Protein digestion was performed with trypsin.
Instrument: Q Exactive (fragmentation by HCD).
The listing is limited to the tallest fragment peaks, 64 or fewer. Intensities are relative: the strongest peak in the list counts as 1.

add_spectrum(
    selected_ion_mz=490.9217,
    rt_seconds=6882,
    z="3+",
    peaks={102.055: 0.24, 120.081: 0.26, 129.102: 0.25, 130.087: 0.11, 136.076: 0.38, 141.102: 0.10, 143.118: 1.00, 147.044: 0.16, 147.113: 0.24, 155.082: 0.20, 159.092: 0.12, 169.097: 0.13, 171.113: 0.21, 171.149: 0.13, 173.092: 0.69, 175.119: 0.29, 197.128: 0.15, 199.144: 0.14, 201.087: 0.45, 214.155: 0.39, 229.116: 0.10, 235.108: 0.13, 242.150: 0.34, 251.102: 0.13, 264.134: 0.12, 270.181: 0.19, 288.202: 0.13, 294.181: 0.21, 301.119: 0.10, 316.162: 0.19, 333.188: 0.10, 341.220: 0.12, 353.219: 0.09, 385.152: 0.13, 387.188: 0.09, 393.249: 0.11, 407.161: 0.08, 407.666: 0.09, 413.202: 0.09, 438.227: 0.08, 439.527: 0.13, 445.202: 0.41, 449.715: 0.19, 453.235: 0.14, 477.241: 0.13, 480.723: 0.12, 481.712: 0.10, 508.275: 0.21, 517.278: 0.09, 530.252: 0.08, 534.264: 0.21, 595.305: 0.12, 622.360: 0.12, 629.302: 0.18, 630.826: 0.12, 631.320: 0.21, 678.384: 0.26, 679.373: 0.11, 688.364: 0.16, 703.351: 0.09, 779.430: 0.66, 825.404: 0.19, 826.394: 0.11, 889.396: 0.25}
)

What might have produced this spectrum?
{"[Carbamidomethyl]-LAVVAAPFDHM[Oxidation]AR": "85%"}

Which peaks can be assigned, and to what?
imm(F) 120.081 | a1 143.118 | b1 171.113 | y1 175.119 | a2 214.155 | b2 242.150 | int AVV 270.181 | b3 341.220 | y7-CH4SO^2 413.202 | y7^2 445.202 | y8^2 480.723 | y4 530.252 | y7-CH4SO 825.404 | y7 889.396